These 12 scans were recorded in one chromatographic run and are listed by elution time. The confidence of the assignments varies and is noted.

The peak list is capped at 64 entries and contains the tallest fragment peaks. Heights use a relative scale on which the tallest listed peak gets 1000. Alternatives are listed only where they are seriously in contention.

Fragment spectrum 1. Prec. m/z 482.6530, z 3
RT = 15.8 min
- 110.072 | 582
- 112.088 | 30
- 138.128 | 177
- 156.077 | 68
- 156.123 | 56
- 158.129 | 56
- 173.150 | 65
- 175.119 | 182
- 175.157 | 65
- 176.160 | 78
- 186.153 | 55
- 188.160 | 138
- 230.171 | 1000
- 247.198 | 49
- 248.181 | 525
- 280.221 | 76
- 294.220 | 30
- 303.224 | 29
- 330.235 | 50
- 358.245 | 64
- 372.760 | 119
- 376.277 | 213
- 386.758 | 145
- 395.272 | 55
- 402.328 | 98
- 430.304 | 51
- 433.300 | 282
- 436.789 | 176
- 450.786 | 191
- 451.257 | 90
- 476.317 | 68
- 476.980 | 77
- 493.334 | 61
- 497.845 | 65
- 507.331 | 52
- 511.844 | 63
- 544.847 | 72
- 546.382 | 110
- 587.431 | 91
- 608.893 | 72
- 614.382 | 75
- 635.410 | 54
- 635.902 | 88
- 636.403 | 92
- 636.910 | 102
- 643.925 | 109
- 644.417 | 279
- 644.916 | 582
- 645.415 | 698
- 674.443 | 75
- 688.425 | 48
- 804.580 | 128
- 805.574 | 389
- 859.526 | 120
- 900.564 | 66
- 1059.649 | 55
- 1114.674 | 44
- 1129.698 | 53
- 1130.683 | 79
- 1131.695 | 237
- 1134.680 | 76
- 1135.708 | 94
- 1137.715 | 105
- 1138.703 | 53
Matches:
  [+229.1629]-K[+229.1629]QNALGK[+229.1629] | 90%
Calculated mass: 1444.9334 Da | Share of listed intensity explained: 25% | Bonds covered: 5 of 6 | Precursor neutral mass: 1444.937 Da | Residues whose order the peaks leave open: N3-A4
Marked peaks: y1 = 376.28, y2 = 433.30, y3 = 546.38, y6 = 859.53, b1 = 587.43, b1++ = 294.22, b2++ = 358.25, b4 = 900.56, b4++ = 450.79, b5++ = 507.33, precursor-NH3+++ = 476.98, intact tag = 230.17

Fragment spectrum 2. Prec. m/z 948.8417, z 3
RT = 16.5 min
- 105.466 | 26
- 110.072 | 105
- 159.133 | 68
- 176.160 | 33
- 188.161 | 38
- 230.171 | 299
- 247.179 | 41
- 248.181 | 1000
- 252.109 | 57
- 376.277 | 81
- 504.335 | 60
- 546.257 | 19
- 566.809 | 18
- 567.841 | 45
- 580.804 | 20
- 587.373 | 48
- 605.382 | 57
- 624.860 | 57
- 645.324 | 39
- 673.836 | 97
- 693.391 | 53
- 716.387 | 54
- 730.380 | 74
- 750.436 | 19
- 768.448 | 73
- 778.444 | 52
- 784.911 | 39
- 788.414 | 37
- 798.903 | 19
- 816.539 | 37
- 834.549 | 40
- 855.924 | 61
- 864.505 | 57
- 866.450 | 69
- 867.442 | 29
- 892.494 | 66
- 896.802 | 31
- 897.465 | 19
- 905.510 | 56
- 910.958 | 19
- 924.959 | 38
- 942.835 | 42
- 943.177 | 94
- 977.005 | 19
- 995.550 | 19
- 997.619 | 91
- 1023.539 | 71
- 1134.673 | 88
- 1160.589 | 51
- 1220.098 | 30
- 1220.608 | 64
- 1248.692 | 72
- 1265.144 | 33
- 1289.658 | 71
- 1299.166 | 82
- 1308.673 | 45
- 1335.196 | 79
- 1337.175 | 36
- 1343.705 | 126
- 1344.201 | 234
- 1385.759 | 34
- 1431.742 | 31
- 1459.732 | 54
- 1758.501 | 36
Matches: no confident match
Precursor neutral mass: 2843.503 Da

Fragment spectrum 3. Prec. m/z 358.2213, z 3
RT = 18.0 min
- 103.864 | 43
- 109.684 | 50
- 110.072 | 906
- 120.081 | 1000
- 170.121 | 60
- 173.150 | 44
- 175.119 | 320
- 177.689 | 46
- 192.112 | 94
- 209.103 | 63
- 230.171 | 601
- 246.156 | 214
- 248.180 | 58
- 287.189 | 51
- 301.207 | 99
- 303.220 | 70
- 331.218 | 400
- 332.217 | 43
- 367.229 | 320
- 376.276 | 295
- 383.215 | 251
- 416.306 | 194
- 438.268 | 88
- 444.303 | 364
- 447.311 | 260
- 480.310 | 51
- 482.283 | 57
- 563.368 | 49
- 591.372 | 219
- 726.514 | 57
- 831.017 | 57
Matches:
  [+229.1629]-TLFVHAR | 99%
Calculated mass: 1071.6392 Da | Share of listed intensity explained: 74% | Bonds covered: 6 of 6 | Precursor neutral mass: 1071.642 Da | Residues whose order the peaks leave open: none
Marked peaks: y1 = 175.12, y2 = 246.16, y3 = 383.22, y3++ = 192.11, y4 = 482.28, b1 = 331.22, b2 = 444.30, b3 = 591.37, a1 = 303.22, a2 = 416.31, internal HA = 209.10, H immonium = 110.07, F immonium = 120.08, intact tag = 230.17

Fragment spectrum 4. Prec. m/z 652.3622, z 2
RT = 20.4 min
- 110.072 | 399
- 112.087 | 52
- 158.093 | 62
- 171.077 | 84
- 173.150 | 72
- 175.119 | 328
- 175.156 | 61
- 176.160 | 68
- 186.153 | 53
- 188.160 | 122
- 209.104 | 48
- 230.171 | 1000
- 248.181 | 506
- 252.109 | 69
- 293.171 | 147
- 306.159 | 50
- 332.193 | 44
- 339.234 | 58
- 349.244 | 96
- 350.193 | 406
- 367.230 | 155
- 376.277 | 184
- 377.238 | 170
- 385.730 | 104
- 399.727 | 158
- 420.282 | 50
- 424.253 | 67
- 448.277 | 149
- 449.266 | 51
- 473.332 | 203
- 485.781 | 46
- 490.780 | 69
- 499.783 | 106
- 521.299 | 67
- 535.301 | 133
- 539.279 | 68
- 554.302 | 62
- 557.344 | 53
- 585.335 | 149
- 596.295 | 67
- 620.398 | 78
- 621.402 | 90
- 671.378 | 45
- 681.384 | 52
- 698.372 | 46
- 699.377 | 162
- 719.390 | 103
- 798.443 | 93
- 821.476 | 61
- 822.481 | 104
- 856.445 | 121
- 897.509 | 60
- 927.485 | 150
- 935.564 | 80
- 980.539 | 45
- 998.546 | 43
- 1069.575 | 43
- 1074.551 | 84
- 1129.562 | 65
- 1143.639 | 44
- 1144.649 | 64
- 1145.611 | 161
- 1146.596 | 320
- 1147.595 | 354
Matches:
  [+229.1629]-FAHNVVTMR | 99%
Calculated mass: 1302.7070 Da | Share of listed intensity explained: 50% | Bonds covered: 8 of 8 | Precursor neutral mass: 1302.710 Da | Residues whose order the peaks leave open: none
Marked peaks: y1 = 175.12, y2 = 306.16, y6 = 719.39, y7 = 856.45, y8 = 927.49, b1 = 377.24, b2 = 448.28, b3 = 585.34, b4 = 699.38, b4++ = 350.19, b5 = 798.44, b5++ = 399.73, b6 = 897.51, b6++ = 449.27, b7++ = 499.78, y1-NH3 = 158.09, b7-H2O = 980.54, b7-H2O++ = 490.78, a1 = 349.24, a2 = 420.28, a3 = 557.34, a4 = 671.38, H immonium = 110.07, R-NH3 immonium = 112.09, intact tag = 230.17

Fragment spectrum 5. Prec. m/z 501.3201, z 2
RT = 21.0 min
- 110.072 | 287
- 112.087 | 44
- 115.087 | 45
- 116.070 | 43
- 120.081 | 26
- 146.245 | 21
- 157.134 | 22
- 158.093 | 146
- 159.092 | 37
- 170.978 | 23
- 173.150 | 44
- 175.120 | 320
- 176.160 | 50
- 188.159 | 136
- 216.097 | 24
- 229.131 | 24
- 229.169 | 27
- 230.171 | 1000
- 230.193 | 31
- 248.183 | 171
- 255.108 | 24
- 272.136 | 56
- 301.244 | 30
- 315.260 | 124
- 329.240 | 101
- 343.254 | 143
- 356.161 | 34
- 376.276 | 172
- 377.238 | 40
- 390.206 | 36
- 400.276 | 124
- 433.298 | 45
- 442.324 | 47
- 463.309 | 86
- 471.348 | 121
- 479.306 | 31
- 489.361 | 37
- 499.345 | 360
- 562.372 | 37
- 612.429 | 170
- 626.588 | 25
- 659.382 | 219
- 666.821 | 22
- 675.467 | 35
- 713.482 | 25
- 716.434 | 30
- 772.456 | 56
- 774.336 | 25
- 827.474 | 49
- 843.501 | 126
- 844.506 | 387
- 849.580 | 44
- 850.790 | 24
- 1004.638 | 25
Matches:
  [+229.1629]-IGVITNR | 65%
  anything else | 35%
Precursor neutral mass: 1000.626 Da
Marked peaks: y1 = 175.12, y3 = 390.21, y6 = 659.38, b1 = 343.25, b2 = 400.28, b3 = 499.35, b4 = 612.43, b5 = 713.48, y1-NH3 = 158.09, y2-NH3 = 272.14, a1 = 315.26, a3 = 471.35, R-NH3 immonium = 112.09, intact tag = 230.17

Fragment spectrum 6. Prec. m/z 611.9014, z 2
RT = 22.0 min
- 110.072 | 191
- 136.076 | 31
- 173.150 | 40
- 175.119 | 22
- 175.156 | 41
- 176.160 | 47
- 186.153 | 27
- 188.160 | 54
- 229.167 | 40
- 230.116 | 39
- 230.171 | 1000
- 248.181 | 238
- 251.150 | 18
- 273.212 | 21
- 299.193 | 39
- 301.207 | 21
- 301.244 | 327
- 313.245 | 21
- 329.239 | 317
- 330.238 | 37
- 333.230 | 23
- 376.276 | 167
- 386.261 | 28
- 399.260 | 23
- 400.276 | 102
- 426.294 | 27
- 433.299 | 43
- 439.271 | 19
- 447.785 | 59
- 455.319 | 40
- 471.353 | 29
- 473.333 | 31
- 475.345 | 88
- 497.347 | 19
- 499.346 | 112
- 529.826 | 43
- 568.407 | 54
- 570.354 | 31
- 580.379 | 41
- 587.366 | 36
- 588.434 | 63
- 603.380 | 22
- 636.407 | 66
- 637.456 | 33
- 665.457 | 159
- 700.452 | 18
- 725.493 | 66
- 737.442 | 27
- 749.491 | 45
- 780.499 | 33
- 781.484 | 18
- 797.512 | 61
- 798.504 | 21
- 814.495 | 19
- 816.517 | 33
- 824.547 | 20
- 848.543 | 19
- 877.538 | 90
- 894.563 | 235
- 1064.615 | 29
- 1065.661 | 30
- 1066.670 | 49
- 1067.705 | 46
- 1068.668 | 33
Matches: no peptide assigned
Precursor neutral mass: 1221.788 Da

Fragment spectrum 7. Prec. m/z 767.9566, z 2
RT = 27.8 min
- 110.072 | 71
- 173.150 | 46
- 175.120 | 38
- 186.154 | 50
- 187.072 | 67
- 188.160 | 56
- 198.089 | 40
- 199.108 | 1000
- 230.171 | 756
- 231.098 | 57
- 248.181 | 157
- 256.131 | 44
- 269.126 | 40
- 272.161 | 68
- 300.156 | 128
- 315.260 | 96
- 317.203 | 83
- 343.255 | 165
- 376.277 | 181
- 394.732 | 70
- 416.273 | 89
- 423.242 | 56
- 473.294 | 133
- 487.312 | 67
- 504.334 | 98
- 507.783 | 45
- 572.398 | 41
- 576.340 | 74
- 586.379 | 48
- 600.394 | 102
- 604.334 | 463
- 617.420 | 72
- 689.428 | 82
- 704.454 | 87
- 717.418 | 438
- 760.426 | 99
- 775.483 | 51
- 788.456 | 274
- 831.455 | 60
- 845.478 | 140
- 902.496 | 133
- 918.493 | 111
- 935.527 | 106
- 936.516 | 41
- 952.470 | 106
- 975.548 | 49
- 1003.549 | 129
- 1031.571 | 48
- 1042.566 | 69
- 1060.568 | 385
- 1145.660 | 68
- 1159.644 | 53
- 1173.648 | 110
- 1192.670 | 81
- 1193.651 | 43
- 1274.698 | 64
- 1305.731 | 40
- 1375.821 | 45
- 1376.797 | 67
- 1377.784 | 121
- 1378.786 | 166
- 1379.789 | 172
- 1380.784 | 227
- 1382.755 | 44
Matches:
  [+229.1629]-LSC[+57.0215]LGASLQK[+229.1629] | 90%
Calculated mass: 1533.8954 Da | Share of listed intensity explained: 28% | Bonds covered: 7 of 9 | Precursor neutral mass: 1533.899 Da | Residues whose order the peaks leave open: S2-C3, L4-G5
Marked peaks: y1 = 376.28, y2 = 504.33, y3 = 617.42, y4 = 704.45, y5 = 775.48, y7++ = 473.29, y9 = 1192.67, b1 = 343.26, b5 = 760.43, b6 = 831.46, b7 = 918.49, b8 = 1031.57, b9 = 1159.64, y2-NH3 = 487.31, y3-NH3 = 600.39, a1 = 315.26, intact tag = 230.17

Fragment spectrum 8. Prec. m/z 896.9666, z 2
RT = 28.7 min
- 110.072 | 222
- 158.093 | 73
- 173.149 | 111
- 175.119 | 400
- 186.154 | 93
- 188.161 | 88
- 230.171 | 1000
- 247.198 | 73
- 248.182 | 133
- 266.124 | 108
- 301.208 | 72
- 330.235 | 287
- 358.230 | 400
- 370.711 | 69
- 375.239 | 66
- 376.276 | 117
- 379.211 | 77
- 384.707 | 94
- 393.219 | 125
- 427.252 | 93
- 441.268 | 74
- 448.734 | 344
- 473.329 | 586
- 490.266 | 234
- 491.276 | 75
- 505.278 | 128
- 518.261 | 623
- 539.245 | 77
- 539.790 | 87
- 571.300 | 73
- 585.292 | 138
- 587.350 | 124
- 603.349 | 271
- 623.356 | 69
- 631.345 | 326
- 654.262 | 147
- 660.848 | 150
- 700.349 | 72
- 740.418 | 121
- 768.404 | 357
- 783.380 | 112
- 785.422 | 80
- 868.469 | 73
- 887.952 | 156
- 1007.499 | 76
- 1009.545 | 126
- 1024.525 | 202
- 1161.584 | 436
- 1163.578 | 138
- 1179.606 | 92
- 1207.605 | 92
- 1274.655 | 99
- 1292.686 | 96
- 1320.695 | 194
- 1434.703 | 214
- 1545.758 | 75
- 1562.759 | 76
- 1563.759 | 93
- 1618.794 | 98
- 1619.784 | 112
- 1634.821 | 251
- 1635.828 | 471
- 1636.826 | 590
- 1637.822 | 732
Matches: not identified
Precursor neutral mass: 1791.919 Da

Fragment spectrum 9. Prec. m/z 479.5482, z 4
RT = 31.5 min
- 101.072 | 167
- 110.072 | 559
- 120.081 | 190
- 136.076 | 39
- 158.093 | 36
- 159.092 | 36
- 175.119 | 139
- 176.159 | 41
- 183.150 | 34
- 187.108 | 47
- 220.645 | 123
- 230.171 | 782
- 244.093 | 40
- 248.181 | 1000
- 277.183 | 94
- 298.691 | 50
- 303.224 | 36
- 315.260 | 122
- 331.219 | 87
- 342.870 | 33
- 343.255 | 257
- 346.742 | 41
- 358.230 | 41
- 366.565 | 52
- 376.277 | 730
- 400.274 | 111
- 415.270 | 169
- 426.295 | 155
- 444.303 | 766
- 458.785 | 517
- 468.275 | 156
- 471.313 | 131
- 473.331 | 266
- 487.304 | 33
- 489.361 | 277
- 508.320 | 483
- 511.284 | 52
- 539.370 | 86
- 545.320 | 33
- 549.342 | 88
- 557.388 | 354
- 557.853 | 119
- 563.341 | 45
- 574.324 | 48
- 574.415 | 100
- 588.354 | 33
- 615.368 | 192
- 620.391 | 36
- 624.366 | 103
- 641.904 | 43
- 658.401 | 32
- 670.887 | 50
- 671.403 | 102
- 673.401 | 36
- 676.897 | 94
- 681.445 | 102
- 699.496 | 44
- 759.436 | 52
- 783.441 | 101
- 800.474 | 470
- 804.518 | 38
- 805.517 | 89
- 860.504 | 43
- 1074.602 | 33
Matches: unassigned
Precursor neutral mass: 1914.164 Da

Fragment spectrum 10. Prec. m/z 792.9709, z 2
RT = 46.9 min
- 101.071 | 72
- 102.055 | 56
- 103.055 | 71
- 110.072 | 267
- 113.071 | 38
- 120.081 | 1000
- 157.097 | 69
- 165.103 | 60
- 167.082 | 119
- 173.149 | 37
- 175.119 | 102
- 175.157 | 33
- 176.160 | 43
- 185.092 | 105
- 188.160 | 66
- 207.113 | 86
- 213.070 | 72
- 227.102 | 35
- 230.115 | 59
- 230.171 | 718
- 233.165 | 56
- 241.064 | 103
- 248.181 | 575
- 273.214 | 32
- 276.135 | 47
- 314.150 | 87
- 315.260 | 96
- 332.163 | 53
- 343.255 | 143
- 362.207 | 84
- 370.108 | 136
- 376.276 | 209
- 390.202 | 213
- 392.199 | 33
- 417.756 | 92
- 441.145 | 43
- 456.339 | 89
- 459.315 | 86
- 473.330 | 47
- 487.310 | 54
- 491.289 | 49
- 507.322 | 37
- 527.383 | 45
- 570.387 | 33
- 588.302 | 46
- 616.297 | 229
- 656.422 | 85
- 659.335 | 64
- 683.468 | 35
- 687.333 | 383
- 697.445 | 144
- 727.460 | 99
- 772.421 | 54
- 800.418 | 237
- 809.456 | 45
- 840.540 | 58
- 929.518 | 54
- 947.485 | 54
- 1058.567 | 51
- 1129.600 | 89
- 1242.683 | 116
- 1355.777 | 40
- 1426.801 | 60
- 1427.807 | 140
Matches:
  [+229.1629]-LLAEALNQVTQR | 90%
Calculated mass: 1583.9198 Da | Share of listed intensity explained: 24% | Bonds covered: 7 of 11 | Precursor neutral mass: 1583.927 Da | Residues whose order the peaks leave open: N7-Q11
Marked peaks: y1 = 175.12, y8 = 929.52, y9 = 1058.57, y10 = 1129.60, y11 = 1242.68, b1 = 343.26, b2 = 456.34, b4 = 656.42, b5 = 727.46, b6 = 840.54, a1 = 315.26, Q immonium = 101.07, E immonium = 102.06, intact tag = 230.17

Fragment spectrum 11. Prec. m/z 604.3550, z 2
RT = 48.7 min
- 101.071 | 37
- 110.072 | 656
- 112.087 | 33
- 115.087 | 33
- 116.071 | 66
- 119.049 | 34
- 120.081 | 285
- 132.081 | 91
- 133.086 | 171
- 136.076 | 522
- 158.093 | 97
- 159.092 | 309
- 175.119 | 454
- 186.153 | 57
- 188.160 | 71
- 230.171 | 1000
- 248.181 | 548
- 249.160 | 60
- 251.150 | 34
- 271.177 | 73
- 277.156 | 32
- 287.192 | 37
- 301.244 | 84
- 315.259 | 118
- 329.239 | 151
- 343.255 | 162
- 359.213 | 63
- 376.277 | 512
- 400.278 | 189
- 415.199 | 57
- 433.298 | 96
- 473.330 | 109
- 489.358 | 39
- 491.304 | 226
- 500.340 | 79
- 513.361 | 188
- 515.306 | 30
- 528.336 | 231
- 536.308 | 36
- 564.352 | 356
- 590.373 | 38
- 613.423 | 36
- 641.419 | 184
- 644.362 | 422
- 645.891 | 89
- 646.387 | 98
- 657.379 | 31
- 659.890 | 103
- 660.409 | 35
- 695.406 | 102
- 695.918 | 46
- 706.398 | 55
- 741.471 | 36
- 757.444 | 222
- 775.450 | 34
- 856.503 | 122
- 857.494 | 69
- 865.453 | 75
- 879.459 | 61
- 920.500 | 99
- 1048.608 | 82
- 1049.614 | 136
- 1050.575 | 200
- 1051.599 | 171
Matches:
  [+229.1629]-LWDLYLR | 75%
  anything else | 25%
Precursor neutral mass: 1206.695 Da
Marked peaks: y1 = 175.12, y4 = 564.35, y6 = 865.45, b1 = 343.26, b3 = 644.36, b4 = 757.44, y1-NH3 = 158.09, y2-NH3 = 271.18, a1 = 315.26, internal WDL = 415.20, R-NH3 immonium = 112.09, Y immonium = 136.08, W immonium = 159.09, intact tag = 230.17

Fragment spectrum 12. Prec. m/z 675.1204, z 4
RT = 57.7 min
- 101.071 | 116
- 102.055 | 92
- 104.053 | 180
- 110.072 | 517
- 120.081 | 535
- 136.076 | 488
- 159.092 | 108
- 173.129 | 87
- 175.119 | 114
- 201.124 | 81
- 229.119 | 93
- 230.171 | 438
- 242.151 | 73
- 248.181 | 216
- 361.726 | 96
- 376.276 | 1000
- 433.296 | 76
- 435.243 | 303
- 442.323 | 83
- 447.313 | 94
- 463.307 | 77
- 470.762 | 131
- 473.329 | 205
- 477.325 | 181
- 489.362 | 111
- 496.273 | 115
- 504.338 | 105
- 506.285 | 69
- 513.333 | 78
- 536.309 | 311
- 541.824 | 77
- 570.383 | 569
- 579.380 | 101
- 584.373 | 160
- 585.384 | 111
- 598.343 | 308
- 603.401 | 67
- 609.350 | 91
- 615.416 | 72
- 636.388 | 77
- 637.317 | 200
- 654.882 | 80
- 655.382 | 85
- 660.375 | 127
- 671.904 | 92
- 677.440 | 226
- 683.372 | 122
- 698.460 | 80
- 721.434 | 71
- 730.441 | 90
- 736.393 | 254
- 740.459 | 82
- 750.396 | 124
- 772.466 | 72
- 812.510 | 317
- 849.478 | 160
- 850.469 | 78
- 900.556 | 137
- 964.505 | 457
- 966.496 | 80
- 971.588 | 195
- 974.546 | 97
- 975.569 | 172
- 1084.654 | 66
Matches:
  [+229.1629]-FEMVLDLMQQLQDLGHPPK[+229.1629] | 90%
Calculated mass: 2696.4436 Da | Share of listed intensity explained: 43% | Bonds covered: 8 of 18 | Precursor neutral mass: 2696.452 Da | Residues whose order the peaks leave open: F1-E2, L7-H16
Marked peaks: y1 = 376.28, y2 = 473.33, y3 = 570.38, b2 = 506.29, b3 = 637.32, b4 = 736.39, b5 = 849.48, b6 = 964.51, Q immonium = 101.07, E immonium = 102.06, M immonium = 104.05, H immonium = 110.07, F immonium = 120.08, intact tag = 230.17

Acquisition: The sample originates from Homo sapiens. Protein cleavage by trypsin. The measurements used Q Exactive as the mass spectrometer and HCD for fragmentation.